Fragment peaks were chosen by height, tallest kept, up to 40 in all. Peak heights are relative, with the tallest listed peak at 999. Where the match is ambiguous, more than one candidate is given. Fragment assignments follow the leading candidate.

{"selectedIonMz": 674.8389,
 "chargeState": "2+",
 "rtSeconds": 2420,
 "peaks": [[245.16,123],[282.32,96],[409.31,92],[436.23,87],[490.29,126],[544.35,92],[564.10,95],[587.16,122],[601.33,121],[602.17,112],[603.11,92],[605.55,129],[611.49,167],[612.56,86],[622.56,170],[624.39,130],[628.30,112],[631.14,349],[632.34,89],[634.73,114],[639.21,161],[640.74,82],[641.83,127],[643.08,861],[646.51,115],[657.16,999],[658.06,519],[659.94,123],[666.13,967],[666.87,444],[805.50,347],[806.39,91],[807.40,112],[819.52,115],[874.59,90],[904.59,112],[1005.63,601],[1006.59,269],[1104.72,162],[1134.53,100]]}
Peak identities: 490.29 y4, 605.55 y5, 805.50 y7, 904.59 y8, 1005.63 y9, 1104.72 y10, 601.33 y11^2+, 245.16 b2, 544.35 b5, 666.13 prec-18^2+, 806.39 y7 isotope, 1006.59 y9 isotope
Match: M(ox)PVTVEADELTK (confidence 0.99)
Modifications: oxidation on M1
Chemical formula: C57H97N13O22S
Intensity explained: 35%
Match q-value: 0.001
Source protein: Phosphate butyryltransferase (SAMN02745229_02560, A0A1M5ZRP5)
Position in protein: 187-198

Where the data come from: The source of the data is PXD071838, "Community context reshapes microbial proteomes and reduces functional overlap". Seven gut bacterial species were grown in YCFA medium with wheat straw fiber or fructose as single cultures, pairwise cultures and four-member consortia to test how community partners reshape each species' proteome. Cell pellets and culture supernatants were profiled by GeLC-MS/MS or fractionated shotgun proteomics. Digestion was done with trypsin. Fragmentation was carried out by CID. Expect fragment mass errors of up to 0.5 m/z.